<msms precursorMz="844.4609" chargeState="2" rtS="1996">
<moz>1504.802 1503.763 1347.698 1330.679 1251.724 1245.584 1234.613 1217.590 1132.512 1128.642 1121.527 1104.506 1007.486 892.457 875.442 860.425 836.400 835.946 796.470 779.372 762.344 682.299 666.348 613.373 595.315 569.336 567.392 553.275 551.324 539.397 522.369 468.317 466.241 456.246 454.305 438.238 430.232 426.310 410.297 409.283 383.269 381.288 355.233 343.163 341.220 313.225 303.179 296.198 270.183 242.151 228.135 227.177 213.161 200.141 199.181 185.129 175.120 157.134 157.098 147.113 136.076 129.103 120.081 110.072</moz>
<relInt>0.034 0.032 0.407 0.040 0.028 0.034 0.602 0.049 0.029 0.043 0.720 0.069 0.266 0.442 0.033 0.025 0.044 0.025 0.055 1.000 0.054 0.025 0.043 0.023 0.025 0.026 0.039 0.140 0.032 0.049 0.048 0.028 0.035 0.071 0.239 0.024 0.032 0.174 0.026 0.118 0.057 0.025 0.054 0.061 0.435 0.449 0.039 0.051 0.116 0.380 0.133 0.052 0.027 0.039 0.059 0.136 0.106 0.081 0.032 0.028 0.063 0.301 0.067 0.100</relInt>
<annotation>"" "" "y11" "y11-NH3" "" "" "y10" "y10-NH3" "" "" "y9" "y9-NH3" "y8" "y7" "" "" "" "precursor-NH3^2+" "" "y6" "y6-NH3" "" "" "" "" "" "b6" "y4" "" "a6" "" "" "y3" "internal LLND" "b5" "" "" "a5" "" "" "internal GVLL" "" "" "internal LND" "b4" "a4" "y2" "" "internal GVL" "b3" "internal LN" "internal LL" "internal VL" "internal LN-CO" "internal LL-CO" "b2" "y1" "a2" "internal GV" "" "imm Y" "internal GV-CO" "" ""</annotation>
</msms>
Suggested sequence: LAGVLLNDLPESYQR
Match confidence: 0.99
Modified residues: none; Elemental formula: C75H122N20O24; Theoretical neutral mass: 1686.8941 Da; Bonds covered: 12 of 14; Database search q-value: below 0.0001; Taxon: Nitratidesulfovibrio vulgaris; Observed mass: 1686.907 Da

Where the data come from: The study covers Nitratidesulfovibrio vulgaris str. Hildenborough and Methanococcus maripaludis S2. Sample details: material: whole cells; medium: CCMA medium, anaerobic, 37 °C; time: stationary phase. Protein cleavage by trypsin. These are HCD spectra acquired on Orbitrap Exploris 480.